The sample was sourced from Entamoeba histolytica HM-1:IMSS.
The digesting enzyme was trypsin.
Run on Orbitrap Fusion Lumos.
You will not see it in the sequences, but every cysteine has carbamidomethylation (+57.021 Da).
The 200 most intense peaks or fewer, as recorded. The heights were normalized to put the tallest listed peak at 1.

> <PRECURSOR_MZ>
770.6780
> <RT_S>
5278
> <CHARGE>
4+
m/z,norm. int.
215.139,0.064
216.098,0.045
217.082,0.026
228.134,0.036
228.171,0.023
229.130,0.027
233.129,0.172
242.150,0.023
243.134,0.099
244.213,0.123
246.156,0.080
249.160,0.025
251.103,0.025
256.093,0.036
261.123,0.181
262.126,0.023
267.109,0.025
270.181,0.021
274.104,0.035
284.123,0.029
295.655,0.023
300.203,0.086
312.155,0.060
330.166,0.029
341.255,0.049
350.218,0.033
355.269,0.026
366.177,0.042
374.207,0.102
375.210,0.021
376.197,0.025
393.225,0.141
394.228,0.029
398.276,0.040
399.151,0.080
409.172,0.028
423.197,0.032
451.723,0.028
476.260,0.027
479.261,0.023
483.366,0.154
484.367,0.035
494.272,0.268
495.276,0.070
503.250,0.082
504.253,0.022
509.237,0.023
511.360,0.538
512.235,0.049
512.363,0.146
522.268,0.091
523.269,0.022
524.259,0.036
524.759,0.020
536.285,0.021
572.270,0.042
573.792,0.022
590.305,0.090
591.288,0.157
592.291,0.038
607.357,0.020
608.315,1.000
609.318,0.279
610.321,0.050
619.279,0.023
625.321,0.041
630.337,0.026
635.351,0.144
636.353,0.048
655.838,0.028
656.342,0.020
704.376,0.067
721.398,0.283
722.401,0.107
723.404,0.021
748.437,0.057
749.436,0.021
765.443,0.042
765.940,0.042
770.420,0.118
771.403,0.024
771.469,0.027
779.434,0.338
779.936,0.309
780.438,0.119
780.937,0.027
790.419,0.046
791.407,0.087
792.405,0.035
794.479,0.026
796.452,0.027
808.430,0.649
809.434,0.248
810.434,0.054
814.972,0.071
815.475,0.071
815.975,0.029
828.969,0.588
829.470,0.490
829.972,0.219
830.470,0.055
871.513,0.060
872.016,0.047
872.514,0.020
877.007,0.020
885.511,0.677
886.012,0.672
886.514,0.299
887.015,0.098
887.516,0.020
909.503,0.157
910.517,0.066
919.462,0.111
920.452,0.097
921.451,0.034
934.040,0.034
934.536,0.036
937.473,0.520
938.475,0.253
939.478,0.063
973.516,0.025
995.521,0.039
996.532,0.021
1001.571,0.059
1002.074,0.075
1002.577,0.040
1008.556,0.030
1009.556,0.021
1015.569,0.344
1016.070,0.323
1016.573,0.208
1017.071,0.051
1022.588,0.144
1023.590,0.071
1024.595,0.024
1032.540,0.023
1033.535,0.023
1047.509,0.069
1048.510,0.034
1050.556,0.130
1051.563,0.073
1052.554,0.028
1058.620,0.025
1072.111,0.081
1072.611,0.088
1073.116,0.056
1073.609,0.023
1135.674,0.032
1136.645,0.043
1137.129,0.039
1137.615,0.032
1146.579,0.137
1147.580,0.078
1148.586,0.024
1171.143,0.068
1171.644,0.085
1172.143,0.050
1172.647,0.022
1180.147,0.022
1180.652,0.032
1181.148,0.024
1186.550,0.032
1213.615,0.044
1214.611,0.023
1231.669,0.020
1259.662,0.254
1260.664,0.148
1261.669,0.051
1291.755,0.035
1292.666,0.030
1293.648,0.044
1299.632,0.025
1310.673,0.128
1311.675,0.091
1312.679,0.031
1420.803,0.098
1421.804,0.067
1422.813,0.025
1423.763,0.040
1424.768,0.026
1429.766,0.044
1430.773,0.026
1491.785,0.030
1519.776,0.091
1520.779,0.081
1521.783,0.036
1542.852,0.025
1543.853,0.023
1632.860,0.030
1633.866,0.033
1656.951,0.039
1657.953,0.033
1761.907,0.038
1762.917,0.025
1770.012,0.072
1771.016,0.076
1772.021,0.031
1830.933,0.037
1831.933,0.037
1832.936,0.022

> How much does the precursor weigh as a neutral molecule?
3078.683 Da, calculated as (m/z − 1.00728) × 4.

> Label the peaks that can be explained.
246.156: y2+; 393.225: y3+; 494.272: y4+; 608.315: y5+; 721.398: y6+; 808.430: y7+; 937.473: y8+; 1050.556: y9+; 1213.615: y10+; 1310.673: y11+; 655.838: y11++; 1423.763: y12+; 228.171: b2+; 341.255: b3+; 398.276: b4+; 511.360: b5+; 794.479: b8+; 909.503: b9+; 1022.588: b10+; 1135.674: b11+; 1291.755: b13+; 1420.803: b14+; 779.434: b15++; 828.969: b16++; 1770.012: b17+; 885.511: b17++; 934.040: b18++; 1015.569: b19++; 1072.111: b20++; 1180.147: b22++; 229.130: y2-NH3+; 376.197: y3-NH3+; 476.260: y4-H2O+; 590.305: y5-H2O+; 591.288: y5-NH3+; 295.655: y5-H2O++; 704.376: y6-NH3+; 790.419: y7-H2O+; 791.407: y7-NH3+; 919.462: y8-H2O+; 920.452: y8-NH3+; 1032.540: y9-H2O+; 1292.666: y11-H2O+; 1293.648: y11-NH3+; 1171.143: b22-H2O++; 483.366: a5+; 215.139: int. LE-CO; 216.098: int. NT; 217.082: int. ES; 228.134: int. IN; 233.129: int. PY-CO; 243.134: int. LE; 261.123: int. PY; 267.109: int. EH; 270.181: int. VLG; 284.123: int. PGE; 312.155: int. LES-H2O; 330.166: int. LES; 350.218: int. HVI; 366.177: int. VEH; 374.207: int. IPY; 399.151: int. PGED; 423.197: int. GVEH; 479.261: int. EHVI; 503.250: int. PYLE; 512.235: int. PGEDL; 625.321: int. PGEDLI; 262.126: int. PY M+1; 375.210: int. IPY M+1; 394.228: y3+ M+1; 484.367: a5+ M+1; 495.276: y4+ M+1; 504.253: int. PYLE M+1; 512.363: b5+ M+1; 592.291: y5-NH3+ M+1; 609.318: y5+ M+1; 610.321: y5+ M+2; 656.342: y11++ M+1; 722.401: y6+ M+1; 723.404: y6+ M+2; 779.936: b15++ M+1; 780.438: b15++ M+2; 780.937: b15++ M+3; 792.405: y7-NH3+ M+1; 809.434: y7+ M+1; 810.434: y7+ M+2; 829.470: b16++ M+1; 829.972: b16++ M+2; 830.470: b16++ M+3; 886.012: b17++ M+1; 886.514: b17++ M+2; 887.015: b17++ M+3; 921.451: y8-NH3+ M+1; 934.536: b18++ M+1; 938.475: y8+ M+1; 939.478: y8+ M+2; 1016.070: b19++ M+1; 1016.573: b19++ M+2; 1017.071: b19++ M+3; 1023.590: b10+ M+1; 1024.595: b10+ M+2; 1033.535: y9-H2O+ M+1; 1051.563: y9+ M+1; 1072.611: b20++ M+1; 1073.116: b20++ M+2; 1073.609: b20++ M+3; 1171.644: b22-H2O++ M+1; 1172.143: b22-H2O++ M+2; 1172.647: b22-H2O++ M+3; 1180.652: b22++ M+1; 1181.148: b22++ M+2; 1214.611: y10+ M+1; 1311.675: y11+ M+1; 1312.679: y11+ M+2; 1421.804: b14+ M+1; 1422.813: b14+ M+2; 1424.768: y12+ M+1; 1771.016: b17+ M+1; 1772.021: b17+ M+2

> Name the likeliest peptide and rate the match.
KVLGIPGEDLIGVEHVIPYLESINTFAR
P(correct): 99%

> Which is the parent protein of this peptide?
Glutamate synthase beta subunit, putative (EHI_045340, C4LTE7), residues 250 to 277; the same sequence is also encoded elsewhere (other genes: 1).

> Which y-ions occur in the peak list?
y2, y3, y4, y5, y6, y7, y8, y9, y10, y11 and y12.